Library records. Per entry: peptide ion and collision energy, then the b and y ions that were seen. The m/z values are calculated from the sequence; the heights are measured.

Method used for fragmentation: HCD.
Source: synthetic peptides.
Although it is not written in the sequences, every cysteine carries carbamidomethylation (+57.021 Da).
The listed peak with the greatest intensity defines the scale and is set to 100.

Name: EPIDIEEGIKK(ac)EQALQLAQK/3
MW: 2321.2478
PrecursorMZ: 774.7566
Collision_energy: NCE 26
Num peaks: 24
147.113 6 y1
227.103 3 b2
275.171 7 y2
294.179 12 y5++
346.208 14 y3
459.293 10 y4
568.298 2 b5
587.351 12 y5
599.843 3 y10++
663.891 30 y11++
700.435 15 y6
720.433 5 y12++
748.943 40 y13++
771.472 18 y7
813.465 42 y14++
877.986 100 y15++
899.531 16 y8
934.528 33 y16++
992.042 61 y17++
996.488 2 b9
1028.573 13 y9
1048.583 17 y18++
1198.679 10 y10
1326.774 3 y11

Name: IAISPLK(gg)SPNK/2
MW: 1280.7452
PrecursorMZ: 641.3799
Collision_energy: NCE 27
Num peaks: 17
147.113 11 y1
185.128 34 b2
261.156 8 y2
298.213 15 b3
358.208 5 y3
385.245 14 b4
445.241 13 y4
449.261 44 y7++
492.777 30 y8++
549.319 23 y9++
584.838 7 y10++
687.378 9 y5
800.462 5 y6
897.515 100 y7
984.547 90 y8
1097.631 21 y9
1168.668 7 y10

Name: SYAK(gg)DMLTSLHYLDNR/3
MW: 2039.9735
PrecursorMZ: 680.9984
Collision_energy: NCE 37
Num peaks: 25
175.119 15 y1
251.103 36 b2
289.162 100 y2
322.140 6 b3
340.156 4 b5++
404.189 11 y3
409.201 20 y6++
465.743 3 y7++
509.259 6 y8++
517.273 26 y4
559.783 12 y9++
616.325 9 y10++
680.336 63 y5
681.330 20 b11++
681.845 7 y11++
739.359 14 y12++
817.395 49 y6
860.428 4 y13++
895.946 3 y14++
930.479 13 y7
1017.511 27 y8
1118.559 33 y9
1231.643 12 y10
1362.683 7 y11
1477.710 10 y12

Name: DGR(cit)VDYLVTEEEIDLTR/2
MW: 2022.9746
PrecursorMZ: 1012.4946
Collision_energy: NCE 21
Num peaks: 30
175.119 12 y1
276.167 12 y2
330.141 44 b3
389.251 10 y3
429.209 29 b4
504.278 33 y4
544.236 11 b5
617.362 10 y5
707.299 15 b6
746.404 12 y6
820.384 28 b7
847.928 1 y14++
875.447 24 y7
919.452 44 b8
926.470 4 y15++
954.981 1 y16++
1004.490 45 y8
1020.500 12 b9
1105.537 100 y9
1149.542 5 b10
1204.606 60 y10
1278.585 6 b11
1317.690 31 y11
1407.627 7 b12
1480.753 12 y12
1520.712 11 b13
1595.780 30 y13
1635.738 4 b14
1694.848 13 y14
1748.823 2 b15

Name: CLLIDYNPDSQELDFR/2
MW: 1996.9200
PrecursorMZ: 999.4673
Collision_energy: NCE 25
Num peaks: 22
175.119 2 y1
274.122 41 b2
322.187 14 y2
387.206 75 b3
437.214 9 y3
500.290 16 b4
550.298 6 y4
615.317 14 b5
679.341 5 y5
778.380 10 b6
806.368 3 y13++
807.400 3 y6
862.910 5 y14++
892.423 14 b7
894.432 10 y7
1009.458 2 y8
1106.511 100 y9
1220.554 47 y10
1383.618 29 y11
1498.645 69 y12
1611.729 35 y13
1724.813 13 y14

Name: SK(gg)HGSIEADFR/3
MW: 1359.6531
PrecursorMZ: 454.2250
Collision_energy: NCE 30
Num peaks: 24
175.119 12 y1
219.111 1 y3++
234.122 1 b3++
254.629 4 y4++
306.148 3 b5++
322.187 100 y2
330.177 2 b2
362.690 2 b6++
375.693 5 y6++
419.209 2 y7++
427.212 1 b7++
437.214 23 y3
467.236 3 b3
508.251 50 y4
516.249 22 y9++
524.258 3 b4
611.290 9 b5
637.294 58 y5
724.374 5 b6
750.378 7 y6
837.410 4 y7
853.416 2 b7
894.432 12 y8
1031.490 4 y9

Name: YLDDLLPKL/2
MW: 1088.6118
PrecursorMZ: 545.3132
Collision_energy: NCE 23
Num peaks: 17
132.102 3 y1
260.197 4 y2
277.155 34 b2
357.250 41 y3
392.182 7 b3
463.781 1 y8++
470.334 10 y4
479.766 3 b8++
507.209 6 b4
583.418 6 y5
620.293 10 b5
698.445 9 y6
733.377 14 b6
813.472 100 y7
830.429 2 b7
926.556 18 y8
958.524 2 b8

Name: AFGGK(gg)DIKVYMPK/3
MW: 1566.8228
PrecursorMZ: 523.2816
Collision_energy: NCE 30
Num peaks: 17
147.113 3 y1
219.113 10 b2
244.166 33 y2
276.134 1 b3
375.206 5 y3
383.220 2 y6++
439.762 9 y7++
538.269 6 y4
618.344 9 y9++
637.338 8 y5
646.855 19 y10++
675.366 100 y11++
690.321 6 b6
748.900 15 y12++
765.433 4 y6
878.517 2 y7
993.544 4 y8

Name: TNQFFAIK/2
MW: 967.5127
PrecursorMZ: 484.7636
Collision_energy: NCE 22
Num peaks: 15
147.113 43 y1
216.098 71 b2
260.197 24 y2
331.234 30 y3
344.156 21 b3
377.218 10 y6++
434.240 22 y7++
478.302 41 y4
491.225 8 b4
625.371 64 y5
638.293 3 b5
709.330 7 b6
753.429 100 y6
822.414 6 b7
867.472 12 y7

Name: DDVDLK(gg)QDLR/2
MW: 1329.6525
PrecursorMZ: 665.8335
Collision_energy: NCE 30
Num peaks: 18
175.119 17 y1
231.061 41 b2
288.203 72 y2
330.130 20 b3
387.217 4 y5++
403.230 16 y3
443.759 15 y6++
445.157 39 b4
501.272 18 y7++
531.289 60 y4
550.807 13 y8++
558.241 12 b5
773.426 81 y5
800.378 7 b6
886.510 49 y6
1001.537 100 y7
1043.464 5 b8
1100.606 9 y8

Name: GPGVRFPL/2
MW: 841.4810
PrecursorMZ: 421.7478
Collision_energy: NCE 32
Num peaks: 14
132.102 3 y1
155.081 14 b2
212.103 5 b3
229.155 17 y2
307.674 2 b6++
356.200 2 b7++
376.223 3 y3
393.237 23 y7++
467.272 8 b5
532.324 14 y4
614.341 11 b6
631.393 11 y5
688.414 100 y6
785.467 1 y7

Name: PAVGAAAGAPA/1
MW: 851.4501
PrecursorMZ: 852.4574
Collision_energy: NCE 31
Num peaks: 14
169.097 11 b2
187.108 4 y2
258.145 40 y3
268.166 6 b3
325.187 30 b4
386.203 1 y5
396.224 38 b5
457.241 4 y6
467.261 27 b6
538.298 3 b7
585.299 2 y8
595.320 100 b8
666.357 8 b9
763.410 5 b10

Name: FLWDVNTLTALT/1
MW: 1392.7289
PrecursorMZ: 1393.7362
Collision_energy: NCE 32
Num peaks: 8
261.160 54 b2
447.239 17 b3
562.266 100 b4
661.334 46 b5
775.377 15 b6
876.425 28 b7
989.509 10 b8
1090.557 6 b9

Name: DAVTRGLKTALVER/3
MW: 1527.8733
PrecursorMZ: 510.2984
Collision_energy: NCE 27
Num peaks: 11
187.071 40 b2
403.230 60 y3
471.772 60 b9++
507.291 20 b10++
516.314 100 y4
587.351 100 y5
622.378 80 y11++
671.912 100 y12++
688.399 100 y6
713.394 60 b7
841.489 60 b8